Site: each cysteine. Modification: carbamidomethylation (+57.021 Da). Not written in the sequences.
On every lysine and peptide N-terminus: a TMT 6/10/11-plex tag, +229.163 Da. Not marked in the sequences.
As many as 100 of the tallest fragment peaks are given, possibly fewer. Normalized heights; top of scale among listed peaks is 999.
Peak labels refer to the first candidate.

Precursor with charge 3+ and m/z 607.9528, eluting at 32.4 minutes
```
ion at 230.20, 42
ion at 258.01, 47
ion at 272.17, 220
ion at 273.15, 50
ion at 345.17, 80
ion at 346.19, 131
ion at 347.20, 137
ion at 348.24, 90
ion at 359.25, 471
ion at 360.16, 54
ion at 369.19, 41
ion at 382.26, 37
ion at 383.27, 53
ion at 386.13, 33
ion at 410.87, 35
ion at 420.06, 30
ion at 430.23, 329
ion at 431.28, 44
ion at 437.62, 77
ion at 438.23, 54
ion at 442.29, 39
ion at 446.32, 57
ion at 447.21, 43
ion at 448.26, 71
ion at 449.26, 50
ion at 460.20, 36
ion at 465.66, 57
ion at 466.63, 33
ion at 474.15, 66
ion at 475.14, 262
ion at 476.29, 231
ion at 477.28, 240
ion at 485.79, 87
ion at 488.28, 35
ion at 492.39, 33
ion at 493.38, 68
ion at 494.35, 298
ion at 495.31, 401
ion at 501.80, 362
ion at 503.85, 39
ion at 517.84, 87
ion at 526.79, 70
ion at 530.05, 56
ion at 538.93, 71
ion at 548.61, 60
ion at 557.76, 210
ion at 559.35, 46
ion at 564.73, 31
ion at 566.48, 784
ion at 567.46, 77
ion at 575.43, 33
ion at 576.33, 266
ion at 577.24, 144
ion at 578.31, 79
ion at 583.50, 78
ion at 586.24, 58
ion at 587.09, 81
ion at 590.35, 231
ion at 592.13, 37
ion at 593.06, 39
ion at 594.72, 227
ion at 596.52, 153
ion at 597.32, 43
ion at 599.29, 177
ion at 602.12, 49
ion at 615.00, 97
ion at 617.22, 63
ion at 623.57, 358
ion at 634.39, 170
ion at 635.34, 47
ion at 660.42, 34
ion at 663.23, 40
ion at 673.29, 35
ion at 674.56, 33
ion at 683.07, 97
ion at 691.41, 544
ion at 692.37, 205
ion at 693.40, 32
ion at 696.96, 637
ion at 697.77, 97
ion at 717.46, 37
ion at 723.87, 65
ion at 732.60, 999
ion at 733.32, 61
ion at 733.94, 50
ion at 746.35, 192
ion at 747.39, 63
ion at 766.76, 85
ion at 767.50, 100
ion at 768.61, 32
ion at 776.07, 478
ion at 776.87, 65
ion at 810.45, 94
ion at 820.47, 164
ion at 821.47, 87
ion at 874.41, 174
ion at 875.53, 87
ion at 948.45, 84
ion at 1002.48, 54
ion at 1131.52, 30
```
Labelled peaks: 272.17 [y2 +PR] | 430.23 [y4 +AS] | 634.39 [y6 +GF] | 691.41 [y7 +G] | 346.19 [y7 2+] | 820.47 [y8 +E] | 410.87 [y8 2+] | 948.45 [y9 +Q] | 475.14 [y9 2+] | 538.93 [y10 2+ +Q] | 488.28 [b2 +EE] | 746.35 [b4 +EE] | 874.41 [b5 +Q] | 1002.48 [b6 +Q] | 501.80 [b6 2+] | 1131.52 [b7 +E] | 566.48 [b7 2+] | 623.57 [b9 2+ +GG] | 696.96 [b10 2+ +F] | 776.07 [b12 2+ +AS] | 559.35 [y5-H2O] | 599.29 [b3-H2O] | 359.25 [y3 or b1] | 732.60 [y13 2+ or b11 2+] | 431.28 [y4 isotope] | 635.34 [y6 isotope] | 692.37 [y7 isotope] | 747.39 [b4 isotope] | 821.47 [y8 isotope] | 875.53 [b5 isotope]
Putative peptide: EEEEQQEGGFASPR
Conf.: very strong
Mods: only the fixed ones
Chemical formula: C73[13C]4H117N20[15N]O30
Monoisotopic mass: 1820.8380 Da
Precursor error: -0.8 ppm
Bond coverage: 9 of 13
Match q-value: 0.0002
Observed mass: 1820.837 Da
Order not fixed by the main ion series: E1-E2, A11-S12, P13-R14

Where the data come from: The sample material stems from Homo sapiens. Sample conditions: fraction: 2. Digestion protease: trypsin. Acquisition: CID on Orbitrap Fusion Lumos. Fragment m/z values are accurate only to about 0.5.